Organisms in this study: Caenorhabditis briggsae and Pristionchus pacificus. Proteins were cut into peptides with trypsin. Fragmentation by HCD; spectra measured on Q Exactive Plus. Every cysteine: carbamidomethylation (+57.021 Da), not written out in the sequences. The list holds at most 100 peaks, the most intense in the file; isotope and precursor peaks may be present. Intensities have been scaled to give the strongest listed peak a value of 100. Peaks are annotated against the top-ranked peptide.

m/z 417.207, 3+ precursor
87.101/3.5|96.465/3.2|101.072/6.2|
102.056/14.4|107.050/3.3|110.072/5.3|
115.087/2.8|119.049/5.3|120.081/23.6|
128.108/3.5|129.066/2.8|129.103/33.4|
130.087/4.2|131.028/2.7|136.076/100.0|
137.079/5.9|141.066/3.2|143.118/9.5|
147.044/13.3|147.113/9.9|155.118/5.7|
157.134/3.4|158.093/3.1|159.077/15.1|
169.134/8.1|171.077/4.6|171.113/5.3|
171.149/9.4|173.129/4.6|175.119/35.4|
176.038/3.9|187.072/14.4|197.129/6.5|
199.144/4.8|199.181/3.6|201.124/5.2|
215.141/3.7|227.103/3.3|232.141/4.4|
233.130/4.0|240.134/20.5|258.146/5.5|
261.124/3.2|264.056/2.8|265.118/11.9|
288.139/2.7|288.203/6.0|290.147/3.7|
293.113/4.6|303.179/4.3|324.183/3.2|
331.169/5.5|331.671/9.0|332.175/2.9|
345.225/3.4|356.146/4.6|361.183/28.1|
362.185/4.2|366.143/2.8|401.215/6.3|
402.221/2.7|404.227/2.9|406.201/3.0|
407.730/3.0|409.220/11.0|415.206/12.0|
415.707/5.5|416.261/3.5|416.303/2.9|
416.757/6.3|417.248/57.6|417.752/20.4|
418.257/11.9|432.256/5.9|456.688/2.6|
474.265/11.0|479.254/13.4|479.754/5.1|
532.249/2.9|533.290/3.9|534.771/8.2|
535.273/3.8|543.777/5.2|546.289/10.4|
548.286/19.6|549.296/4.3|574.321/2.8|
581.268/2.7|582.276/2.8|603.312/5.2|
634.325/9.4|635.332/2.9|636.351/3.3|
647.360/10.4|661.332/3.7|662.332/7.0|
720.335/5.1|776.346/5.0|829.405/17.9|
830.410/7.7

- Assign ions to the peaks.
  175.119 -> y1 +R | 290.147 -> y2 +D | 361.183 -> y3 +A | 474.265 -> y4 +I | 603.312 -> y5 +E | 829.405 -> y7 +PE | 415.206 -> y7++ | 479.254 -> y8++ +K | 543.777 -> y9++ +E | 293.113 -> b2 +YE | 776.346 -> b6 | 158.093 -> y1-NH3 | 406.201 -> y7-H2O++ | 534.771 -> y9-H2O++ | 265.118 -> a2 | 356.146 -> PEE internal | 102.056 -> Imm-E | 136.076 -> Imm-Y | 137.079 -> Imm-Y isotope | 362.185 -> y3 isotope | 415.707 -> y7++ isotope | 479.754 -> y8++ isotope | 535.273 -> y9-H2O++ isotope | 830.410 -> y7 isotope

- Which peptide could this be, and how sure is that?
  YEKPEEIADR
Match probability: 99%
Not ruled out: none in contention

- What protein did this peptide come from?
  glucuronosyltransferase (WBGene00113804, A0A2A6C2Z7, Pristionchus pacificus), residues 724 to 733.

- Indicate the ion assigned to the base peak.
  The signal at m/z 136.076 is annotated Imm-Y: the immonium ion of tyrosine.

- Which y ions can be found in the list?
  y1, y2, y3, y4, y5, y7, y8 and y9.